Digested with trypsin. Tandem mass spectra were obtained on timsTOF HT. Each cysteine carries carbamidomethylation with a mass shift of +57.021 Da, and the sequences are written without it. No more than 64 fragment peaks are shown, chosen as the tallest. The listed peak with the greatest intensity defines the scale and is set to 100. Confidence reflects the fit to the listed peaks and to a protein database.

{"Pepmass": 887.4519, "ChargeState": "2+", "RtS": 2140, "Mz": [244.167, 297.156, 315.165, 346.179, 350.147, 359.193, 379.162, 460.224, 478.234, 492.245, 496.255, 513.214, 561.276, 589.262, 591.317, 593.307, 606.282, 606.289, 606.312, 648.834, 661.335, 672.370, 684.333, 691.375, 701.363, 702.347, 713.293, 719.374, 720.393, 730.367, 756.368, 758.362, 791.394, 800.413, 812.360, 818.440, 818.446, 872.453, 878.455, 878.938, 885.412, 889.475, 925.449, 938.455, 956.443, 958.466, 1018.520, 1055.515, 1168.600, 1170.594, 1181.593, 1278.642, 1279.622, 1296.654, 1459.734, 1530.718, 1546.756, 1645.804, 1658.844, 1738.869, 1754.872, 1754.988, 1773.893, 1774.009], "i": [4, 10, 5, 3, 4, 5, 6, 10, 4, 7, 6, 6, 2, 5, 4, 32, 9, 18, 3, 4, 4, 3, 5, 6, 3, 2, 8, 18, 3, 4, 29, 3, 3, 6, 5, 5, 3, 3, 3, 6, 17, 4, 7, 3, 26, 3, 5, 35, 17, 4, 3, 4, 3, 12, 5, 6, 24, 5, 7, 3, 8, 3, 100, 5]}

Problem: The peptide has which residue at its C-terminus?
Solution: K, that is, lysine.

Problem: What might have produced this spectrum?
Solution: NISYQIVAEYPHDPK, very strong, 99%

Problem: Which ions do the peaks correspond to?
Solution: y2 244.167, y3 359.193, y4 496.255, y5 593.307, y6 756.368, y7 885.412, y8 956.443, y9 1055.515, y10 1168.600, y11 1296.654, y11(2+) 648.834, y12 1459.734, y12(2+) 730.367, y13 1546.756, b3 315.165, b4 478.234, b5 606.289, b6 719.374, b7 818.440, b8 889.475, b9 1018.520, b10 1181.593, b11 1278.642, b13 1530.718, y11-NH3 1279.622, b3-H2O 297.156, b4-H2O 460.224, b5-NH3 589.262, b6-H2O 701.363, b6-NH3 702.347, b8-NH3 872.453, a6 691.375, prec-NH3(2+) 878.938, prec 1773.893, PHD internal 350.147, SYQ internal 379.162, ISYQ internal 492.245